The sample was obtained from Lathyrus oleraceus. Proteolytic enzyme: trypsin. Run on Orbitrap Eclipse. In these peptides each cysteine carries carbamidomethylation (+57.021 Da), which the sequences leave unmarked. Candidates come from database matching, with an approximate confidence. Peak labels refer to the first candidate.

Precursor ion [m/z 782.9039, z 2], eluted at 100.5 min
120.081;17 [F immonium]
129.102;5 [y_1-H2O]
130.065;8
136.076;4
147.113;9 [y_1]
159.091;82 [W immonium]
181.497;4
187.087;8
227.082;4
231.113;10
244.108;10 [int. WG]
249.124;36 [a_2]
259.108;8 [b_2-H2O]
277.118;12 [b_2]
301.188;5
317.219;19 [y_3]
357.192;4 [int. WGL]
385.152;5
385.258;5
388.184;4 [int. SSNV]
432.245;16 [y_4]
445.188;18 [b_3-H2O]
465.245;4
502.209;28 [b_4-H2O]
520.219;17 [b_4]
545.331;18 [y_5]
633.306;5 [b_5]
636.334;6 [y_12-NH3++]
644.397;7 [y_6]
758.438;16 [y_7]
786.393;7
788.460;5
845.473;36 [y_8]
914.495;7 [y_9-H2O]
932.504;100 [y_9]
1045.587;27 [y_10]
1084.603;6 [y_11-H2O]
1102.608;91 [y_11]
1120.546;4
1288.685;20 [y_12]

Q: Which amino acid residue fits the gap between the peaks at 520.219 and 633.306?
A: The two peaks differ by 113.087; this matches leucine or isoleucine (L/I), residue mass 113.084.

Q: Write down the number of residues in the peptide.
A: It contains 14 residues.

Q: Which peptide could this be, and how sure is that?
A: EFWGLSSNVLDGLK
How sure: 0.99
Also possible: none found

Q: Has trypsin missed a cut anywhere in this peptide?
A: No missed cleavages.

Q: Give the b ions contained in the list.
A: b2, b4 and b5.

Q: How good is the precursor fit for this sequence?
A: The mass error is 0.0 ppm, as the calculated m/z is 782.9039.

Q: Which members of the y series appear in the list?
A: y1, y3, y4, y5, y6, y7, y8, y9, y10, y11 and y12.